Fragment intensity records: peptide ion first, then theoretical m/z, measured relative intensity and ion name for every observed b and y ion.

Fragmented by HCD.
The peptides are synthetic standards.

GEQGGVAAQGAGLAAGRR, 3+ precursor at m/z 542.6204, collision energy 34
{175.12, 38} [y1] / {187.07, 109} [b2]
{315.13, 27} [b3] / {350.71, 7} [y7^2]
{372.15, 12} [b4] / {386.23, 9} [y8^2]
{388.24, 2} [y3] / {414.74, 63} [y9^2]
{429.17, 3} [b5] / {459.28, 6} [y4]
{478.77, 93} [y10^2] / {514.29, 285} [y11^2]
{528.24, 4} [b6] / {530.32, 11} [y5]
{549.81, 581} [y12^2] / {599.34, 104} [y13^2]
{627.85, 284} [y14^2] / {656.37, 999} [y15^2]
{700.42, 12} [y7] / {720.39, 300} [y16^2]
{771.46, 5} [y8] / {828.48, 21} [y9]
{956.54, 9} [y10] / {1027.58, 4} [y11]
{1098.61, 5} [y12]

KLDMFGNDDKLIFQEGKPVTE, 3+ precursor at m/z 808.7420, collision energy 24
{148.06, 287} [y1] / {242.19, 192} [b2]
{249.11, 814} [y2] / {348.18, 27} [y3]
{357.21, 354} [b3] / {444.23, 53} [y8^2]
{445.23, 912} [y4] / {488.25, 211} [b4]
{517.76, 119} [y9^2] / {573.32, 82} [y5]
{582.77, 62} [b10^2] / {630.35, 629} [y6]
{635.32, 307} [b5] / {639.31, 999} [b11^2]
{692.34, 53} [b6] / {694.89, 88} [y12^2]
{695.86, 994} [b12^2] / {752.41, 260} [y13^2]
{759.39, 514} [y7] / {769.39, 386} [b13^2]
{806.39, 66} [b7] / {833.42, 277} [b14^2]
{866.94, 47} [y15^2] / {887.45, 412} [y8]
{895.45, 244} [y16^2] / {897.94, 322} [b15^2]
{921.41, 193} [b8] / {926.45, 98} [b16^2]
{968.99, 196} [y17^2] / {990.50, 419} [b17^2]
{1034.51, 967} [y18^2] / {1034.52, 967} [y9]
{1036.44, 243} [b9] / {1088.56, 293} [b19^2]
{1092.02, 263} [y19^2] / {1139.08, 77} [b20^2]
{1147.60, 251} [y10] / {1164.54, 120} [b10]
{1260.68, 66} [y11] / {1277.62, 53} [b11]
{1390.70, 32} [b12]

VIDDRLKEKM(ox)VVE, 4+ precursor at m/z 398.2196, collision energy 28
{148.06, 999} [y1] / {213.16, 143} [b2]
{247.13, 101} [y2] / {328.19, 42} [b3]
{415.56, 158} [b10^3] / {421.56, 82} [y10^3]
{448.58, 100} [b11^3] / {459.91, 111} [y11^3]
{497.60, 287} [y12^3] / {549.32, 64} [b9^2]
{622.84, 501} [b10^2] / {631.84, 74} [y10^2]
{672.37, 421} [b11^2] / {689.36, 238} [y11^2]

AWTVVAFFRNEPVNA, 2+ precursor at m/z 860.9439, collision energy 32
{204.10, 288} [y2] / {258.12, 547} [b2]
{359.17, 515} [b3] / {400.22, 204} [y4]
{458.24, 127} [b4] / {946.47, 472} [y8]
{1093.54, 619} [y9] / {1164.58, 999} [y10]
{1263.65, 843} [y11] / {1321.67, 265} [b11]
{1362.72, 172} [y12] / {1463.76, 213} [y13]

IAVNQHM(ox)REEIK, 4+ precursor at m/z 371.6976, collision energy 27
{147.11, 144} [y1] / {185.13, 77} [b2]
{260.20, 206} [y2] / {337.70, 12} [y5^2]
{389.24, 12} [y3] / {400.86, 90} [y9^3]
{411.21, 52} [y6^2] / {433.89, 222} [y10^3]
{457.57, 379} [y11^3] / {479.74, 156} [y7^2]
{543.77, 101} [y8^2] / {600.79, 999} [y9^2]
{612.79, 32} [b10^2] / {650.33, 107} [y10^2]
{674.38, 10} [y5] / {821.42, 28} [y6]
{958.48, 28} [y7]

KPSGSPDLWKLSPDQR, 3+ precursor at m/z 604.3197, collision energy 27
{157.10, 7} [b3^2] / {175.12, 30} [y1]
{226.15, 98} [b2] / {258.13, 30} [y4^2]
{303.18, 999} [y2] / {358.19, 8} [y6^2]
{422.24, 168} [y7^2] / {457.24, 29} [b5]
{484.75, 20} [b9^2] / {515.26, 295} [y4]
{548.79, 65} [b10^2] / {571.82, 215} [y9^2]
{602.29, 591} [y5] / {605.33, 338} [b11^2]
{648.85, 254} [b12^2] / {669.32, 230} [b7]
{677.86, 55} [y11^2] / {715.37, 700} [y6]
{721.38, 19} [y12^2] / {749.89, 81} [y13^2]
{754.89, 802} [b14^2] / {782.40, 275} [b8]
{793.40, 378} [y14^2] / {818.92, 18} [b15^2]
{841.93, 979} [y15^2] / {843.47, 193} [y7]
{968.48, 459} [b9] / {1029.55, 38} [y8]
{1096.58, 40} [b10] / {1142.63, 10} [y9]
{1354.71, 18} [y11]

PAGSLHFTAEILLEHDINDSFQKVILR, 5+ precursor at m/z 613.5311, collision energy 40
{169.10, 371} [b2] / {175.12, 903} [y1]
{226.12, 265} [b3] / {282.15, 328} [b6^2]
{288.20, 260} [y2] / {313.15, 247} [b4]
{314.73, 51} [y5^2] / {401.29, 579} [y3]
{406.21, 95} [b8^2] / {426.23, 203} [b5]
{441.73, 69} [b9^2] / {495.81, 116} [y8^2]
{500.36, 999} [y4] / {506.25, 393} [b10^2]
{528.95, 82} [y13^3] / {562.79, 104} [b11^2]
{563.29, 331} [b6] / {628.45, 620} [y5]
{666.89, 87} [y11^2] / {710.36, 133} [b7]
{724.40, 175} [y12^2] / {756.51, 317} [y6]
{792.93, 178} [y13^2] / {866.44, 104} [b16^2]
{903.58, 123} [y7] / {970.53, 88} [y16^2]
{990.61, 151} [y8] / {1011.49, 189} [b10]
{1124.57, 93} [b11] / {1219.68, 173} [y10]
{1332.76, 105} [y11] / {1447.79, 94} [y12]